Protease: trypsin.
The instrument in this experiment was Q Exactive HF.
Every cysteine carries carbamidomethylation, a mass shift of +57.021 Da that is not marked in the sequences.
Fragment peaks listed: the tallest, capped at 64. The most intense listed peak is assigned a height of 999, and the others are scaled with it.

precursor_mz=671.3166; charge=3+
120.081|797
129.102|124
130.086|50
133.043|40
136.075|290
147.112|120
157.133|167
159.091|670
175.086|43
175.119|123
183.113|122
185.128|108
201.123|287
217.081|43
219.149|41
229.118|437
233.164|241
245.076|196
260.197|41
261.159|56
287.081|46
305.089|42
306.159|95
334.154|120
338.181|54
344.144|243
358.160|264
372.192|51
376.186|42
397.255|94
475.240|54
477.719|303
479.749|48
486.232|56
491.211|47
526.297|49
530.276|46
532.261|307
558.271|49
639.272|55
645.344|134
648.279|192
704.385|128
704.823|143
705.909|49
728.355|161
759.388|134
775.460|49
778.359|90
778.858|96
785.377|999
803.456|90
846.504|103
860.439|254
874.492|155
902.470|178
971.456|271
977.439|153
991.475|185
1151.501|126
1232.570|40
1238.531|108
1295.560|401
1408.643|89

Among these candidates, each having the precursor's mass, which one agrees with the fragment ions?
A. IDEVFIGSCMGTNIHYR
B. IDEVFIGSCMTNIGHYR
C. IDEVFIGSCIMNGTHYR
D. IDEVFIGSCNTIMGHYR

Candidate B, IDEVFIGSCMTNIGHYR.

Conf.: 0.99
Fragment matches: 120.081 [imm(F)], 133.043 [imm(C(cam))], 136.075 [imm(Y)], 175.119 [y1], 201.123 [a2], 217.081 [DE-CO internal], 229.118 [b2], 233.164 [FI-CO internal], 245.076 [DE internal], 261.159 [FI internal], 287.081 [GSC-H2O internal], 305.089 [GSC internal], 338.181 [y2], 344.144 [DEV internal], 358.160 [b3], 376.186 [EVF internal], 475.240 [y3], 491.211 [DEVF internal], 532.261 [y4], 639.272 [y11-H2O++], 645.344 [y5], 648.279 [y11++], 704.823 [y12++], 759.388 [y6], 778.359 [y13++], 778.858 [y13++ iso1], 860.439 [y7], 991.475 [y8], 1151.501 [y9], 1238.531 [y10], 1295.560 [y11], 1408.643 [y12]